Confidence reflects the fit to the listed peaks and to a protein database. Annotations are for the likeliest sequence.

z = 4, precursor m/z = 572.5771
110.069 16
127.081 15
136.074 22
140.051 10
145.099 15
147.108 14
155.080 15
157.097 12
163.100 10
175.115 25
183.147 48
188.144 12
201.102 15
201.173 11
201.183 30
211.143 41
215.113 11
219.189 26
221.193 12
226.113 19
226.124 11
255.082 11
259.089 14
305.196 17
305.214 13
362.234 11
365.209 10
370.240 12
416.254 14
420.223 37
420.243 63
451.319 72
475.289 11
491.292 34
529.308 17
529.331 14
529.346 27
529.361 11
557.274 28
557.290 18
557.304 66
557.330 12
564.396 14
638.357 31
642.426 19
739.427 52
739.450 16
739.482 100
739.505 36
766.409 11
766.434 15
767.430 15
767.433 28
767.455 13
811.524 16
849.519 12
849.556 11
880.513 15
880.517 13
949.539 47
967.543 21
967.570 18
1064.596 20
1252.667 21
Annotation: y7 at 739.482, b2 at 557.304, b1 at 420.243, b6-18 at 949.539, b4 at 767.433, y5 at 529.346, b6 at 967.543, b9 at 1252.667, b7 at 1064.596, y6 at 642.426, a2 at 529.308, imm(H) at 110.069, y4 at 416.254, b5 at 880.517, cleaved tag at 305.214, y7^2+ at 370.240, b12-17^2+ at 766.409
Assignment: (+304.21)-DHPIISPMGPQAPLLAGLR, 98%
Molecular formula: C96[13C]7H171N28[15N]O27S | Calculated mass: 2286.2825 Da | Cleavages seen: 11 of 18 | Neutral mass: 2286.279 Da

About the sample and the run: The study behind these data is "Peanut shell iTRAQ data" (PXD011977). Material from Arachis hypogaea was analysed. Experimental condition: run type: fraction series; material: shell; extract: high-pH reversed-phase peptide fraction; itraq channels: mixed treatment conditions. Proteins were subjected to digestion with trypsin. The measurements were made on TripleTOF 5600.